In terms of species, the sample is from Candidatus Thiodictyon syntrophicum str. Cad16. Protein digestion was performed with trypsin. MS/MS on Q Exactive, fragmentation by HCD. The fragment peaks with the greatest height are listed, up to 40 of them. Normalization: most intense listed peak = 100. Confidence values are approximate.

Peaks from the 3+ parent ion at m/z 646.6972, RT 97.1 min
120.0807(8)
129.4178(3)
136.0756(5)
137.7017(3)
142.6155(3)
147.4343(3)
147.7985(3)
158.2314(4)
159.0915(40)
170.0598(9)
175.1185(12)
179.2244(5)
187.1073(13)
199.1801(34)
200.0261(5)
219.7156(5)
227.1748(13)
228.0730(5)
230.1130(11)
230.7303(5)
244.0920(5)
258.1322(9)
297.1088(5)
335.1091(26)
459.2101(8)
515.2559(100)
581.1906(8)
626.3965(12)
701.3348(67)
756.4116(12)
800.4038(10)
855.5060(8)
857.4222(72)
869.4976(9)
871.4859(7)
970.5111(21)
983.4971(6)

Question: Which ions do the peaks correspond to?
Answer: 175.1185 y1 +R, 515.2559 y4 +PQD, 258.1322 y4++, 701.3348 y5 +W, 800.4038 y6 +V, 857.4222 y7 +G, 970.5111 y8 +L, 227.1748 b2 +LL, 869.4976 b8, 199.1801 a2, 244.0920 int QD, 459.2101 int EVTE, 159.0915 imm. W

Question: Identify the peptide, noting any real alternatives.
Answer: LLLEVTEAVLGVWPQDR - 99%